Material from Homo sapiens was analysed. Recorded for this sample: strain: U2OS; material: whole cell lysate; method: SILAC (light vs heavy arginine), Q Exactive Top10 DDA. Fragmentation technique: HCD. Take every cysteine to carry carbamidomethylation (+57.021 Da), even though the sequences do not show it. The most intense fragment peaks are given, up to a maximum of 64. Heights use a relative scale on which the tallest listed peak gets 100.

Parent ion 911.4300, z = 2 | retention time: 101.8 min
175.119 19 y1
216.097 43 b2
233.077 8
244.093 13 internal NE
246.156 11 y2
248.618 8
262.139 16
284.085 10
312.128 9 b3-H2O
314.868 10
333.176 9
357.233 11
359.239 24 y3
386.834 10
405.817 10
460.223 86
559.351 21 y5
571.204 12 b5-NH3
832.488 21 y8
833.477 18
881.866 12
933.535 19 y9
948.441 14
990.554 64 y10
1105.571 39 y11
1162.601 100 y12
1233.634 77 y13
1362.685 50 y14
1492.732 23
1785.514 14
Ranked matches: {"NTNEEAGDGTTTATVLAR with an M+1 precursor": "75%", "NTN(deam)EEAGDGTTTATVLAR": "15%"}
The 1 Da shift has two readings: isotope or deamidation.
From protein: 60 kDa heat shock protein, mitochondrial (HSPD1, P10809)
Location: 104-121
Taxon: Homo sapiens